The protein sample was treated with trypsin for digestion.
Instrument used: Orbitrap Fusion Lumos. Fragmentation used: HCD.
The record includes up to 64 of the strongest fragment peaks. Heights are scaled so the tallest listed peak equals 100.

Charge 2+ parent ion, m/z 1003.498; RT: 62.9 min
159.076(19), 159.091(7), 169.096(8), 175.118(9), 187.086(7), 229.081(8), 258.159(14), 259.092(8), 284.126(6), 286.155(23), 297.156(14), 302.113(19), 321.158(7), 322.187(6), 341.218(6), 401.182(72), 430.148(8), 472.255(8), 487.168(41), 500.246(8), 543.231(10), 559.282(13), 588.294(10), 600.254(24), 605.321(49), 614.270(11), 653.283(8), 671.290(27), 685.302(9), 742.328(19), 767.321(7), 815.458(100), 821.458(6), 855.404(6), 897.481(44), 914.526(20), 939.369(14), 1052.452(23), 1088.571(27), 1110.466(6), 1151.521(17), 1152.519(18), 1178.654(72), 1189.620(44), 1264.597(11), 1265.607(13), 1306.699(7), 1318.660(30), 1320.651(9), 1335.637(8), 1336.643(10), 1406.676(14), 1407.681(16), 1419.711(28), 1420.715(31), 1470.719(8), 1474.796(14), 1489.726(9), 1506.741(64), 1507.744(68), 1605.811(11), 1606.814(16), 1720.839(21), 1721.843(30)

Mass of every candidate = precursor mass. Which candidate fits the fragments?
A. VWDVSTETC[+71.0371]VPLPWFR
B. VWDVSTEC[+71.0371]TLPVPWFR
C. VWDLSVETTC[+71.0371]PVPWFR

VWDVSTETC[+71.0371]VPLPWFR (A).

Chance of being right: 90%
Labelled peaks:
- W immonium, 159.091
- y1, 175.118
- a2, 258.159
- b2, 286.155
- internal-WD, 302.113
- y2, 322.187
- b3, 401.182
- a4, 472.255
- b4, 500.246
- y4-NH3, 588.294
- y4, 605.321
- y6, 815.458
- y7, 914.526
- y8, 1088.571
- y9, 1189.620
- y10, 1318.660
- y11, 1419.711
- y11 13C, 1420.715
- y12-NH3, 1489.726
- y12, 1506.741
- y12 13C, 1507.744
- y13, 1605.811
- y13 13C, 1606.814
- y14, 1720.839
- y14 13C, 1721.843